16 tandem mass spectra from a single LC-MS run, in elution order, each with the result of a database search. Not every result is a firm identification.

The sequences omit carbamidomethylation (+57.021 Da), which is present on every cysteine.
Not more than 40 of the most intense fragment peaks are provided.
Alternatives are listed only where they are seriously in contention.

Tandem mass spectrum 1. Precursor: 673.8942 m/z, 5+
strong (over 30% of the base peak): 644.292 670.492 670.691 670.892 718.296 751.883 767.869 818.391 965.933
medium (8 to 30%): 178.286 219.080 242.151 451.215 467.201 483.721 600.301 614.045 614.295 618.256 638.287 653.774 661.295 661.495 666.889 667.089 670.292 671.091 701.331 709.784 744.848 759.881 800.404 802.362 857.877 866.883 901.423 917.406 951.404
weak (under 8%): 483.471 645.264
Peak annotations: 800.404 [y7], 600.301 [y10^2+ +YHV], 701.331 [y12^2+ +SD], 744.848 [y13^2+ +S], 802.362 [y14^2+ +D], 866.883 [y15^2+ +E], 917.406 [y16^2+ +T], 965.933 [y17^2+ +P], 644.292 [y17^3+], 219.080 [b2 +M(+15.99)A], 618.256 [b10^2+], 653.774 [b11^2+ +A], 718.296 [b12^2+ +E], 857.877 [y15-H2O^2+], 645.264 [b11-NH3^2+], 709.784 [b12-NH3^2+], 670.292 [precursor-H2O^5+], 670.492 [precursor-NH3^5+], 670.691 [precursor-NH3^5+ 13C], 670.892 [precursor-NH3^5+ 13C2], 671.091 [precursor-NH3^5+ 13C3]
Hits:
1. M(+15.99)AEENKWTDNAEPTEDSSDYHVTTSQHAR, probability 90%
Modifications: oxidation on M1 | Matched intensity: 61% | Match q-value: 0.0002 | Taxon: Escherichia coli

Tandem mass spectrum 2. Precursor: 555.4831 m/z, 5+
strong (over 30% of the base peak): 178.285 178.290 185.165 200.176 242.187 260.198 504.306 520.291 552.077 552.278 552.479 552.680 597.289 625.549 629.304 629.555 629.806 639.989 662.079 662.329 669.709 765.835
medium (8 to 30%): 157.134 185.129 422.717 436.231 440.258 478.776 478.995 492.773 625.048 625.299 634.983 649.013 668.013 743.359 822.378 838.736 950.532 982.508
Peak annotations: 260.198 [y2 +LK], 597.289 [y10^2+], 634.983 [y16^3+], 436.231 [b8^2+], 492.773 [b9^2+ +I], 838.736 [b22^3+], 242.187 [y2-H2O], 422.717 [y7-H2O^2+], 552.077 [precursor-NH3^5+], 552.278 [precursor-NH3^5+ 13C], 552.479 [precursor-NH3^5+ 13C2], 552.680 [precursor-NH3^5+ 13C3]
Hits:
1. KAEGKEDLIPMRPDHGHQMLDDLK, probability 60%

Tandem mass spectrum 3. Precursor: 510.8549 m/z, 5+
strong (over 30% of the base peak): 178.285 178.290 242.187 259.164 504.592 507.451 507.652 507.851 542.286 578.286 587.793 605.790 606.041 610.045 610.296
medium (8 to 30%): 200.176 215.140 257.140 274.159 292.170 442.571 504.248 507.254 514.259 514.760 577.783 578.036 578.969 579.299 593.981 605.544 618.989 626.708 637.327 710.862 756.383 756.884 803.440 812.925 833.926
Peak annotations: 259.164 [y4^2+], 442.571 [y11^3+], 756.383 [y13^2+ +GE], 504.592 [y13^3+], 812.925 [y14^2+ +L], 542.286 [y14^3+], 215.140 [a2], 507.254 [precursor-H2O^5+], 507.451 [precursor-NH3^5+], 507.652 [precursor-NH3^5+ 13C], 507.851 [precursor-NH3^5+ 13C2], 756.884 [y13^2+ 13C]
Hits:
1. LEEHGMTQLGENHDITLDVSRR, probability 60%

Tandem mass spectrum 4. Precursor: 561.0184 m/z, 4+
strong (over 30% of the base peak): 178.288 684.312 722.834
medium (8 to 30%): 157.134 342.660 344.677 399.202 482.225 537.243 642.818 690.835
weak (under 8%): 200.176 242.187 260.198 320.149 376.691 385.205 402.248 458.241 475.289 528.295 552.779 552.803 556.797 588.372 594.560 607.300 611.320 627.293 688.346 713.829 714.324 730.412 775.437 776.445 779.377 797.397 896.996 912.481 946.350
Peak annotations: 260.198 [y2 +LK], 775.437 [y7], 607.300 [y11^2+], 642.818 [y12^2+ +A], 722.834 [y13^2+ +C], 482.225 [y13^3+], 779.377 [y14^2+ +I], 537.243 [b5], 684.312 [b6 +F], 342.660 [b6^2+], 797.397 [b7 +I], 399.202 [b7^2+], 242.187 [y2-H2O], 690.835 [y13-CH4SO^2+], 713.829 [y13-H2O^2+], 714.324 [y13-NH3^2+]
Hits:
1. GHEVNFICADDAHGTPIM(+15.99)LK, probability 90%
Modifications: oxidation on M18 | Matched intensity: 61% | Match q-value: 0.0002 | Taxon: Escherichia coli

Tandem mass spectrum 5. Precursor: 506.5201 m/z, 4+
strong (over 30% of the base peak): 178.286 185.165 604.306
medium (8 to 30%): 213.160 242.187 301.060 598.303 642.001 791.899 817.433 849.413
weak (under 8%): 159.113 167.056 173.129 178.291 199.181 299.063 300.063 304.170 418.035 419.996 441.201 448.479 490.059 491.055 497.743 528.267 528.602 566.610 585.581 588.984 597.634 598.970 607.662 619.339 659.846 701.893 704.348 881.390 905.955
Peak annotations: 704.348 [y6], 817.433 [y7 +L], 659.846 [y11^2+], 791.899 [y13^2+ +TY], 528.267 [y13^3+], 849.413 [y14^2+ +D], 566.610 [y14^3+], 905.955 [y15^2+ +I], 604.306 [y15^3+], 642.001 [y16^3+ +I], 213.160 [b2 +VI], 242.187 [y2-H2O], 185.165 [a2], 528.602 [y13^3+ 13C]
Hits:
1. VIIDTYHNHILDEEAIK, probability 90%
Modifications: none | Matched intensity: 58% | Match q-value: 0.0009 | Taxon: Escherichia coli

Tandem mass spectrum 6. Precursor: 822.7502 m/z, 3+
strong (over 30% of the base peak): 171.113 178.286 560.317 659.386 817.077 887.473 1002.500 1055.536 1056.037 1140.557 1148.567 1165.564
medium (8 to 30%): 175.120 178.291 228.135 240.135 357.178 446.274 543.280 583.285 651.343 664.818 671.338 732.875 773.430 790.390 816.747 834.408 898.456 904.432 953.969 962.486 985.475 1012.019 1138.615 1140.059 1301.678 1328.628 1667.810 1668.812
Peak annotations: 175.120 [y1 +R], 446.274 [y4 +GTL], 560.317 [y5 +N], 659.386 [y6 +V], 773.430 [y7 +N], 887.473 [y8 +N], 1002.500 [y9 +D], 1165.564 [y10 +Y], 583.285 [y10^2+], 1328.628 [y11 +Y], 664.818 [y11^2+], 1667.810 [y14 +PLE], 834.408 [y14^2+], 898.456 [y15^2+ +K], 962.486 [y16^2+ +Q], 1012.019 [y17^2+ +V], 1055.536 [y18^2+ +S], 1148.567 [y20^2+ +GE], 171.113 [b2 +AV], 228.135 [b3 +G], 357.178 [b4 +E], 543.280 [b6 +SV], 671.338 [b7 +Q], 1138.615 [b11], 1301.678 [b12 +Y], 651.343 [b12^2+], 732.875 [b13^2+ +Y], 790.390 [b14^2+ +D], 904.432 [b16^2+ +NN], 953.969 [b17^2+ +V], 985.475 [y9-NH3], 1140.059 [y20-NH3^2+], 816.747 [precursor-H2O^3+], 817.077 [precursor-NH3^3+], 1056.037 [y18^2+ 13C], 1140.557 [y20-NH3^2+ 13C], 1668.812 [y14 13C]
Hits:
1. AVGESVQKPLEYYDNNVNGTLR, probability 99%
Modifications: none | Matched intensity: 95% | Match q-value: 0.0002 | Taxon: Escherichia coli

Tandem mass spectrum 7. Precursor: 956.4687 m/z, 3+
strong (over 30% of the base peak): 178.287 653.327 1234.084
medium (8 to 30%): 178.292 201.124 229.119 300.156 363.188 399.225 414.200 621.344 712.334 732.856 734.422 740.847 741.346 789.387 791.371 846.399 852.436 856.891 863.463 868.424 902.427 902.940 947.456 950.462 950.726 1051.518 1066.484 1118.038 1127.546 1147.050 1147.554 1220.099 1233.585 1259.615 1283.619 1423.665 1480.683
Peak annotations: 789.387 [y8], 1051.518 [y10 +YV], 902.427 [y17^2+], 1220.099 [y23^2+], 300.156 [b3 +EAV], 1118.038 [y21-H2O^2+], 950.462 [precursor-H2O^3+]
Hits:
1. EAVESVLAQHGLADCVHYVGQAVSGDR, probability 60%

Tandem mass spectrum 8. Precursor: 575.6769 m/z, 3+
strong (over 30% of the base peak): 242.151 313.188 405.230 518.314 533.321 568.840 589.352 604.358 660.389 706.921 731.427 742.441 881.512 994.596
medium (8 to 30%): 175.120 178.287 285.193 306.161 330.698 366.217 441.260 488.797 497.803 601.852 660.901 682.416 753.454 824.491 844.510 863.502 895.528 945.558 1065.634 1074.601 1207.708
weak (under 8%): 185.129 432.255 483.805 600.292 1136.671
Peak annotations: 175.120 [y1 +R], 306.161 [y2 +M], 405.230 [y3 +V], 518.314 [y4 +I], 589.352 [y5 +A], 660.389 [y6 +A], 330.698 [y6^2+], 731.427 [y7 +A], 366.217 [y7^2+], 844.510 [y8 +L], 945.558 [y9 +T], 1074.601 [y10 +E], 601.852 [y11^2+ +K], 706.921 [y13^2+ +PI], 742.441 [y14^2+ +A], 242.151 [b3 +AGI], 313.188 [b4 +A], 881.512 [b9], 441.260 [b9^2+], 994.596 [b10 +L], 497.803 [b10^2+], 1065.634 [b11 +A], 533.321 [b11^2+], 1136.671 [b12 +A], 568.840 [b12^2+], 1207.708 [b13 +A], 604.358 [b13^2+], 660.901 [b14^2+ +I], 863.502 [b9-H2O], 432.255 [b9-H2O^2+], 488.797 [b10-H2O^2+], 285.193 [a4], 185.129 [int IA], 682.416 [int PIKETL]
Hits:
1. AGIAPIKETLAAAIVMR, probability 99%
Modifications: none | Matched intensity: 93% | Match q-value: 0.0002 | Taxon: Escherichia coli

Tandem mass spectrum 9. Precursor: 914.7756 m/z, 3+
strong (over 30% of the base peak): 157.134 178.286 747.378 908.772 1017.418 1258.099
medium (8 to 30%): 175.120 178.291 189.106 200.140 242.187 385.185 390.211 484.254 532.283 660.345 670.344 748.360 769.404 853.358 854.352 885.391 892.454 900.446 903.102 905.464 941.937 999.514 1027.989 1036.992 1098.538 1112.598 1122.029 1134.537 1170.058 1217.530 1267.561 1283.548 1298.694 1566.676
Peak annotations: 175.120 [y1 +R], 532.283 [y5], 660.345 [y6 +Q], 747.378 [y7 +S], 1036.992 [y19^2+], 670.344 [b6], 1027.989 [y19-H2O^2+], 157.134 [a2], 908.772 [precursor-H2O^3+]
Hits:
1. ALVEQEPSDNDLAEEELLSQGATQR, probability 60%

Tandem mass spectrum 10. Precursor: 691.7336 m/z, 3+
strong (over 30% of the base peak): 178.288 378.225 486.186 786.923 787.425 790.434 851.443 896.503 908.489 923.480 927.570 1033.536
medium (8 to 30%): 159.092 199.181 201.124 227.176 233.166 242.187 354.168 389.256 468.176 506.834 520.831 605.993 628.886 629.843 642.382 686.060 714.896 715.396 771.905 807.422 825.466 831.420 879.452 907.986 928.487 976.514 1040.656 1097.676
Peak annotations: 790.434 [y7], 976.514 [y8 +W], 1033.536 [y9 +G], 389.256 [b3 +KFI], 927.570 [b8], 1040.656 [b9 +L], 520.831 [b9^2+], 1097.676 [b10 +G], 642.382 [b11^2+ +W], 242.187 [y2-H2O], 686.060 [precursor-NH3^3+], 159.092 [immonium W]
Hits:
1. KFIKPAELLGWVDQTSLK, probability 90%
Modifications: none | Matched intensity: 34% | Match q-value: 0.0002 | Taxon: Escherichia coli

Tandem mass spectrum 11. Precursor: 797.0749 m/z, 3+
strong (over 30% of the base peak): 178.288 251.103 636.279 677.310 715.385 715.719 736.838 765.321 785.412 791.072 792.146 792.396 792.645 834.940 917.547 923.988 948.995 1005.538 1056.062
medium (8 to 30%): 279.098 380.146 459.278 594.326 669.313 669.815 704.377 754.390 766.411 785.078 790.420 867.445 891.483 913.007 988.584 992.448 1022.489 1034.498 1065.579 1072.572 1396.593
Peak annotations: 594.326 [y6], 917.547 [y9 +PLL], 459.278 [y9^2+], 988.584 [y10 +A], 766.411 [y15^2+], 834.940 [y16^2+ +H], 891.483 [y17^2+ +I], 948.995 [y18^2+ +D], 1005.538 [y19^2+ +L], 1056.062 [y20^2+ +T], 704.377 [y20^3+], 279.098 [b2 +DY], 380.146 [b3 +T], 736.838 [b13^2+], 251.103 [a2], 791.072 [precursor-H2O^3+]
Hits:
1. DYTLDIHDENGKAPLLSVFGGK, probability 90%
Modifications: none | Matched intensity: 37% | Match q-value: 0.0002 | Taxon: Escherichia coli

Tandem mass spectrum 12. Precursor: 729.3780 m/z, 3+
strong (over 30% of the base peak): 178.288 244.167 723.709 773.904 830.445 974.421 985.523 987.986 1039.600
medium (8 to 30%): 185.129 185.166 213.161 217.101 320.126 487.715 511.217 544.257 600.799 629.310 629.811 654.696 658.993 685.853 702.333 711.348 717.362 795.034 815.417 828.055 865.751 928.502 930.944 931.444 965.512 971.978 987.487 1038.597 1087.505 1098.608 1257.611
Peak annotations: 244.167 [y2 +PK], 702.333 [y6], 815.417 [y7 +I], 928.502 [y8 +I], 985.523 [y9 +G], 1098.608 [y10 +L], 974.421 [b9], 487.715 [b9^2+], 1087.505 [b10 +L], 544.257 [b10^2+], 600.799 [b11^2+ +L], 1257.611 [b12 +G], 629.310 [b12^2+], 685.853 [b13^2+ +I], 629.811 [b12^2+ 13C]
Hits:
1. RSEESNGVDLLGIIDEDVPK selected as M+1, probability 90%
Modifications: none | Matched intensity: 36%

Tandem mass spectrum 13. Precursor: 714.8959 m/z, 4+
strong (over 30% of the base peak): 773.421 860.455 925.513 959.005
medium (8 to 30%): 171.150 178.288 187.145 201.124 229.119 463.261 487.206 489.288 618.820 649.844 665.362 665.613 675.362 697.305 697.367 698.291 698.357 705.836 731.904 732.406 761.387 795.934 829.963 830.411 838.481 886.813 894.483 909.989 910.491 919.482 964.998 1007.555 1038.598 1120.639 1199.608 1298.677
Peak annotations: 838.481 [y8], 925.513 [y9 +S], 463.261 [y9^2+], 1038.598 [y10 +I], 886.813 [y23^3+], 665.362 [y23^4+], 618.820 [b10^2+], 675.362 [b11^2+ +I], 731.904 [b12^2+ +I], 795.934 [b13^2+ +Q], 860.455 [b14^2+ +E], 909.989 [b15^2+ +V], 1120.639 [y11-NH3], 171.150 [a2], 665.613 [y23^4+ 13C], 732.406 [b12^2+ 13C], 910.491 [b15^2+ 13C]
Hits:
1. VVWHNRPFEAIIQEVISGGHDLVLK, probability 90%
Modifications: none | Matched intensity: 42% | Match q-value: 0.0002 | Taxon: Escherichia coli

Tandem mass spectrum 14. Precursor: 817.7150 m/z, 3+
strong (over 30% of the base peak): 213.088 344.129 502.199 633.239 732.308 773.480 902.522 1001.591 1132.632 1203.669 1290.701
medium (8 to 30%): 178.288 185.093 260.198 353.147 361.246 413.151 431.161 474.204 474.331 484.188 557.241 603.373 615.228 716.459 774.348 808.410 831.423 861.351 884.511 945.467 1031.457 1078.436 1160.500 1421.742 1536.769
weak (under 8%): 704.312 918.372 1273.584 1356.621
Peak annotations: 831.423 [y7], 945.467 [y8 +N], 704.312 [b6], 1078.436 [b9 +CDV]
Hits:
1. ELAGWM(+15.99)CDVLDSINDEAVIER, probability 60%

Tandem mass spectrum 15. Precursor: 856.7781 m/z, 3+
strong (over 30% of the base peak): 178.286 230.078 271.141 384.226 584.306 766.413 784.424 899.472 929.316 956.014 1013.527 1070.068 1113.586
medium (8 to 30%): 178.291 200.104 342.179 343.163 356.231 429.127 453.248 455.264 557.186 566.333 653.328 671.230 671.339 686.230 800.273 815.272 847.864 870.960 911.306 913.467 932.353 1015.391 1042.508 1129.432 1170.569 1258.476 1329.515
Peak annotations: 870.960 [y15^2+], 899.472 [y16^2+ +G], 956.014 [y17^2+ +L], 1013.527 [y18^2+ +D], 1070.068 [y19^2+ +L], 1113.586 [y20^2+ +S], 230.078 [b2 +DN], 343.163 [b3 +I]
Hits:
1. DNISLDLGNNAEAVILREDMLPR, probability 90%
Modifications: none | Matched intensity: 34% | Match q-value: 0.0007 | Taxon: Escherichia coli

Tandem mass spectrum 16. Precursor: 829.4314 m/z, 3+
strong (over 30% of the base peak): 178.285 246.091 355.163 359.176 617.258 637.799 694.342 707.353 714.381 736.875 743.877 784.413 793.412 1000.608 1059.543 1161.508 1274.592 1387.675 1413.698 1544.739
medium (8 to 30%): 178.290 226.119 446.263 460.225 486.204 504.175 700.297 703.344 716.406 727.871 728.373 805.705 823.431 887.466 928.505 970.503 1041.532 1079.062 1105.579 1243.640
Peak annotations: 446.263 [y4], 1000.608 [y9], 1079.062 [y19^2+], 823.431 [precursor-H2O^3+], 1243.640 [precursor^2+]
Hits:
1. DITPVNDETMQEINTLLIALDK, probability 60%

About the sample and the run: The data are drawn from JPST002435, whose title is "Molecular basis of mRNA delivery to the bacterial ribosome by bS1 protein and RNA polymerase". The biological source of the sample is Escherichia coli. Experimental condition: fraction: peptide SEC fraction 8. Proteins were digested with trypsin. Precursors were fragmented using HCD; instrument: Orbitrap Fusion Lumos.